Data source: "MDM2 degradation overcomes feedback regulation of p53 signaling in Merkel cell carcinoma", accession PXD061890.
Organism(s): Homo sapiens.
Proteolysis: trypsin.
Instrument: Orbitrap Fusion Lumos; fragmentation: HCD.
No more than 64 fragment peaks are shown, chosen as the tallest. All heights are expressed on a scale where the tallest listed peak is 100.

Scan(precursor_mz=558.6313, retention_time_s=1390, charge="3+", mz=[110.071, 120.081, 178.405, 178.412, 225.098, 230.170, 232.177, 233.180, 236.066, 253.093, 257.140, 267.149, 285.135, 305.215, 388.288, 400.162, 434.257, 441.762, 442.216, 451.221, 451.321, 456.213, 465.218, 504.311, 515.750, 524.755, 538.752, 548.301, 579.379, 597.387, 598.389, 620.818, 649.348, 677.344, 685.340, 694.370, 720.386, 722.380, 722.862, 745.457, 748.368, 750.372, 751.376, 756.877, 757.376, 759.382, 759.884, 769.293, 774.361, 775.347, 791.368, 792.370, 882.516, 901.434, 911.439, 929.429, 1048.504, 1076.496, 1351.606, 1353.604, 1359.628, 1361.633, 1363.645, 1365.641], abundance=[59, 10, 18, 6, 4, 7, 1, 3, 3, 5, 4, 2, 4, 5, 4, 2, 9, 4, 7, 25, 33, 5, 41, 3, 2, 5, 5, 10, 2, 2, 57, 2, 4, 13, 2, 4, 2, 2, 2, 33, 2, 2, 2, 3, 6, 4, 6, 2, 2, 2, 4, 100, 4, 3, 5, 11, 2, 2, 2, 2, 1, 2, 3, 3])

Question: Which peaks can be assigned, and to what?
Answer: {"y1": 451.32, "y2": 598.39, "y3": 745.46, "y4": 882.52, "y4^2+": 441.76, "y7^2+": 620.82, "b1": 434.26, "b2": 548.30, "b3": 677.34, "b4": 792.37, "b5": 929.43, "b5^2+": 465.22, "b6": 1076.50, "b6^2+": 538.75, "b4-H2O": 774.36, "b4-NH3": 775.35, "b5-H2O^2+": 456.21, "a3": 649.35, "a5": 901.43, "a6": 1048.50, "int DH-CO": 225.10, "int DH": 253.09, "int HF-CO": 257.14, "int HF": 285.14, "int DHF": 400.16, "Imm-H": 110.07, "Imm-F": 120.08, "intact tag": 305.22}

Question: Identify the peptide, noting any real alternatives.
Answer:
- (tmtpro)-ENEDHFFK(tmtpro) (99%)